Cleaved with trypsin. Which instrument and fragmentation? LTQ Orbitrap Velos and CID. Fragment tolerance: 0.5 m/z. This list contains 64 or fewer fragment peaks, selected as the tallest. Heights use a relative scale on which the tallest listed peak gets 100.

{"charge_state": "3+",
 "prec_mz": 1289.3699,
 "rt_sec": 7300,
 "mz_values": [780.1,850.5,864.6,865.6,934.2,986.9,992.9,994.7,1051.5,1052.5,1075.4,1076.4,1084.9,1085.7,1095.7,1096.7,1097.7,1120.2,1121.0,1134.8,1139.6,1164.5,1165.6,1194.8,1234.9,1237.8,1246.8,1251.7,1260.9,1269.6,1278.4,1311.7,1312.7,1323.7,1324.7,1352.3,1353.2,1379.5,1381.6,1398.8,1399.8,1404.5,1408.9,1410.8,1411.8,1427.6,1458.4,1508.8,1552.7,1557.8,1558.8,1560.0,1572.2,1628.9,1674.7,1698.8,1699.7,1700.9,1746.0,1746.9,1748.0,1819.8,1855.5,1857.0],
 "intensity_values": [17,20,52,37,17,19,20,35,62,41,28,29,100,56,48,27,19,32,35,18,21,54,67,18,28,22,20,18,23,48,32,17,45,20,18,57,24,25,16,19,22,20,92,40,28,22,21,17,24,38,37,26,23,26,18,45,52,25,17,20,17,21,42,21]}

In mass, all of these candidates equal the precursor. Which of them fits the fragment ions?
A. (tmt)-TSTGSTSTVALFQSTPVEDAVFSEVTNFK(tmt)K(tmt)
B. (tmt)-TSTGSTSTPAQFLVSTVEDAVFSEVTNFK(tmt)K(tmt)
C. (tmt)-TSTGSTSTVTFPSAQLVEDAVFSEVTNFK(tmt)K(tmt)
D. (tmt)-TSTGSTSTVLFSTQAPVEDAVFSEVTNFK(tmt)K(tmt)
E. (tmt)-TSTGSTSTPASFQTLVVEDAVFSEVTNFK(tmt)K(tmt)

Option D, (tmt)-TSTGSTSTVLFSTQAPVEDAVFSEVTNFK(tmt)K(tmt). Number of matched b and y ions: 14 for A, 13 for B, 11 for C, 19 for D and 13 for E.

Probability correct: 99%
Annotation:
* 1084.9 = y15^2
* 1051.5 = b9
* 1164.5 = b10
* 1699.7 = b15 M+1
* 864.6 = y11^2
* 1095.7 = y5
* 1698.8 = b15
* 1052.5 = b9 M+1
* 1410.8 = y8
* 1557.8 = y9
* 1558.8 = y9 M+1
* 994.7 = y4
* 1278.4 = y19^2
* 1120.2 = y16^2
* 1411.8 = y8 M+1
* 1234.9 = y18^2
* 1096.7 = y5 M+1
* 1427.6 = b26-H2O^2
* 1323.7 = y7
* 1398.8 = b12
* 1324.7 = y7 M+1
* 1674.7 = y27^2
* 1194.8 = y6
* 1311.7 = b11
* 1746.0 = b29^2